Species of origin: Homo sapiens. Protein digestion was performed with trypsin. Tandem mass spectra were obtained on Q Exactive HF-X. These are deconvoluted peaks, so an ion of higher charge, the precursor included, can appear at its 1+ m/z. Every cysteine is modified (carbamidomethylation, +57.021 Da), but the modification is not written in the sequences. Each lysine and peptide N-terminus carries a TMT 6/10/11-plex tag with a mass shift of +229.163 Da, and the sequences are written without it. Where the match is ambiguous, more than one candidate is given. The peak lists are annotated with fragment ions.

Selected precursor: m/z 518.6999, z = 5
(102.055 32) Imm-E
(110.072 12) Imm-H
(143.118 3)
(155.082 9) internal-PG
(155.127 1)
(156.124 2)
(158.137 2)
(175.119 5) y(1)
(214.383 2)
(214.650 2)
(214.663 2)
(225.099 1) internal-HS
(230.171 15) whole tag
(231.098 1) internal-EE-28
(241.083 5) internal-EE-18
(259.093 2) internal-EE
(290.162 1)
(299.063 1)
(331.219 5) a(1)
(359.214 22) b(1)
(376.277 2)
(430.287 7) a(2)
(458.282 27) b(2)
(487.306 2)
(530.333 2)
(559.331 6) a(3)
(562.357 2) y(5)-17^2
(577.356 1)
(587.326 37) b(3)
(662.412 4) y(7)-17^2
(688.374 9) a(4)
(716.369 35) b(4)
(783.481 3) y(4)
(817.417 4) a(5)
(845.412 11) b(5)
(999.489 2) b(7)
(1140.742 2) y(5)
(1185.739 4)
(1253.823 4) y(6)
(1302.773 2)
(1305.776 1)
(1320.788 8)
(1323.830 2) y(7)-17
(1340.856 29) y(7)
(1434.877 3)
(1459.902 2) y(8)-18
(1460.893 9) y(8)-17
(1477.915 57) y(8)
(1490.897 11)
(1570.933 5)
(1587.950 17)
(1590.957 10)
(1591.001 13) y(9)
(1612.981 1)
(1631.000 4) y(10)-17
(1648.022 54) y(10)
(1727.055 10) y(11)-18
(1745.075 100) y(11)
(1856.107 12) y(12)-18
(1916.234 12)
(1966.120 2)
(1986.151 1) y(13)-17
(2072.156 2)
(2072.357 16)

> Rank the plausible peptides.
{"EVEEEPGIHSLKHNKR": 0.99}

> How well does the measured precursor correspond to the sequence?
Computed m/z 518.7001, giving -0.5 ppm error.

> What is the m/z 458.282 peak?
Identity of m/z 458.282: b(2) - the first 2 residues (EV), charge 1+.

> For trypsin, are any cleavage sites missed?
2, after K12 and K15.

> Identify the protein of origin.
Hypoxia up-regulated protein 1 (HYOU1, Q9Y4L1), residues 452 to 467.